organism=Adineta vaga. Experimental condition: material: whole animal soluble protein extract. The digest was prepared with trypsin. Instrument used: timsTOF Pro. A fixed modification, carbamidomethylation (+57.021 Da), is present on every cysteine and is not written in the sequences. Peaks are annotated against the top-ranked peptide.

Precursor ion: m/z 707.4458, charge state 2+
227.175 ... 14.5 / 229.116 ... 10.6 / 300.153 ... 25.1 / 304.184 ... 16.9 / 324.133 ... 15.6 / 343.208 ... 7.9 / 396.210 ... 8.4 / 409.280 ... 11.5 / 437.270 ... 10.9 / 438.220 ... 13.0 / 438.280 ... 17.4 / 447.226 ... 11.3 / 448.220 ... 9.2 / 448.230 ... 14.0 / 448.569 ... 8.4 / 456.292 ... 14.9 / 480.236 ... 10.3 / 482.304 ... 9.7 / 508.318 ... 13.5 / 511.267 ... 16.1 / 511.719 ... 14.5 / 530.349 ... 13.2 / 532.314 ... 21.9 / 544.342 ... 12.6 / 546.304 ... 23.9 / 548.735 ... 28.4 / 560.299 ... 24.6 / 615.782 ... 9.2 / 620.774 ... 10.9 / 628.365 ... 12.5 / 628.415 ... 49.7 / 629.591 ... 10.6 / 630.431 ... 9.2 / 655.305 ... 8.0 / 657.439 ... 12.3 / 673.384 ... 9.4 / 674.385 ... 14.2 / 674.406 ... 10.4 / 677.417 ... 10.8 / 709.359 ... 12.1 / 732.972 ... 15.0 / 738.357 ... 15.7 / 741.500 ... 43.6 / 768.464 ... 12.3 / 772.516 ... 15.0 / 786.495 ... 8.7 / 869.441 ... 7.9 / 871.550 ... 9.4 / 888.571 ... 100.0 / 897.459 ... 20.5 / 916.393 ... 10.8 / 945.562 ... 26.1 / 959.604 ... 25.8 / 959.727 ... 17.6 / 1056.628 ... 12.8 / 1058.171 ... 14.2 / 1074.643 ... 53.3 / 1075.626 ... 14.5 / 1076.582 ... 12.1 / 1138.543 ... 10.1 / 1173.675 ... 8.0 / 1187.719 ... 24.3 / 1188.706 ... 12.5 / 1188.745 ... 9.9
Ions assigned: 227.175: b2, 300.153: internal LDA, 437.270: b4-H2O, 447.226: internal LDAF, 508.318: b5-H2O, 628.415: y5, 673.384: b6, 741.500: y6, 768.464: b7-H2O, 871.550: y7-NH3, 888.571: y7, 959.604: y8, 1056.628: y9-H2O, 1074.643: y9, 1187.719: y10
Best hit: LLLDAFIVLLQR [very strong]
Modified residues: none | Formula: C68H116N16O16 | Precursor error: +1.1 ppm | Matched intensity: 39% | Backbone bonds with an ion: 6 of 11